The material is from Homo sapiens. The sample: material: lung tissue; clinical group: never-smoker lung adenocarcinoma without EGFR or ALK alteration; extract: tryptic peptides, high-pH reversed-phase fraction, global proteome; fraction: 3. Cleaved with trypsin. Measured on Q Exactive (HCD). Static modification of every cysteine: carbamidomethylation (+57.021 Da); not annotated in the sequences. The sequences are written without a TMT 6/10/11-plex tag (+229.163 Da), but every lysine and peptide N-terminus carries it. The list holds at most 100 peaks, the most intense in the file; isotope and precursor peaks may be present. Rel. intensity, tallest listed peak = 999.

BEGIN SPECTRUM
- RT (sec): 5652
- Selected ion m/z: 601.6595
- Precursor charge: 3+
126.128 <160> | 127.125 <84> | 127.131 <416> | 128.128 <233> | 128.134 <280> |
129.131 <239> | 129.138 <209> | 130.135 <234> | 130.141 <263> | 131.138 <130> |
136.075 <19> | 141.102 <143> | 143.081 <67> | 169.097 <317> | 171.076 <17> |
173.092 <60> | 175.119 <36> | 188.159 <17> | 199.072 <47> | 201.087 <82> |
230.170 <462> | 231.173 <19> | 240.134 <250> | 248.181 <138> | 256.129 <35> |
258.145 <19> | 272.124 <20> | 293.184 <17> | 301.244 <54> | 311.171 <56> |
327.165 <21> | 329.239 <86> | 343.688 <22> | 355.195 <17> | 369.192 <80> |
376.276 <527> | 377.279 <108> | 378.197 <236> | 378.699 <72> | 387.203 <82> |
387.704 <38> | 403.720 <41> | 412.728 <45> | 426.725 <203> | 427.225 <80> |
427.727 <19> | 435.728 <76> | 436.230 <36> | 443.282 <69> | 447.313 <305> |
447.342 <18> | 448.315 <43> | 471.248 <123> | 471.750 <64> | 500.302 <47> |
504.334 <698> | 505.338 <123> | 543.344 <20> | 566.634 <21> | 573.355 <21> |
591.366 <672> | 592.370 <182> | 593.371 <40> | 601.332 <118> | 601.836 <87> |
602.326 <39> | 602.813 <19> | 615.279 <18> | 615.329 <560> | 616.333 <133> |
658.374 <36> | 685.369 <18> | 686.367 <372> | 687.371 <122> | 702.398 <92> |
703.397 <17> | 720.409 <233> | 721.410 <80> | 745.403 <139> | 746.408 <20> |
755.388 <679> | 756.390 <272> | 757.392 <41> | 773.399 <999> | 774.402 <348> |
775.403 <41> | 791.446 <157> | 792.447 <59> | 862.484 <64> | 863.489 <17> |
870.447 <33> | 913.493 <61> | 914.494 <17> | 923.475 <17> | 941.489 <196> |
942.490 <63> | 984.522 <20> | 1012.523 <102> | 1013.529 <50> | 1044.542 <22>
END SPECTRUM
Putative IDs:
1) VNGDASPAAAESGAK (prob. 0.99)
Precursor error: -0.5 ppm | Explained intensity: 86% | Bond coverage: 14 of 14 | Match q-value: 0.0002 | Species: Homo sapiens | Measured neutral mass: 1801.957 Da | Order taken from the database: none
Fragment assignments: 126.128 = reporter ion; 127.125 = reporter ion; 127.131 = reporter ion; 128.128 = reporter ion; 128.134 = reporter ion; 129.131 = reporter ion; 129.138 = reporter ion; 130.135 = reporter ion; 130.141 = reporter ion; 131.138 = reporter ion; 141.102 = PA-CO internal; 143.081 = AA internal; 169.097 = PA internal; 173.092 = AE-CO internal; 201.087 = AE internal; 230.170 = whole tag; 231.173 = whole tag M+1; 240.134 = PAA internal; 256.129 = ASP internal; 272.124 = AAE internal; 301.244 = a1; 311.171 = PAAA internal; 327.165 = ASPA internal; 329.239 = b1; 376.276 = y1; 377.279 = y1 M+1; 443.282 = b2; 447.313 = y2; 448.315 = y2 M+1; 500.302 = b3; 504.334 = y3; 505.338 = y3 M+1; 573.355 = y4-H2O; 591.366 = y4; 592.370 = y4 M+1; 593.371 = y4 M+2; 615.329 = b4; 616.333 = b4 M+1; 658.374 = a5; 686.367 = b5; 687.371 = b5 M+1; 702.398 = y5-H2O; 703.397 = y5-H2O M+1; 720.409 = y5; 721.410 = y5 M+1; 745.403 = a6; 746.408 = a6 M+1; 755.388 = b6-H2O; 756.390 = b6-H2O M+1; 757.392 = b6-H2O M+2; 773.399 = b6; 774.402 = b6 M+1; 775.403 = b6 M+2; 791.446 = y6; 792.447 = y6 M+1; 862.484 = y7; 863.489 = y7 M+1; 870.447 = b7; 913.493 = a8; 914.494 = a8 M+1; 923.475 = b8-H2O; 941.489 = b8; 942.490 = b8 M+1; 1012.523 = b9; 1013.529 = b9 M+1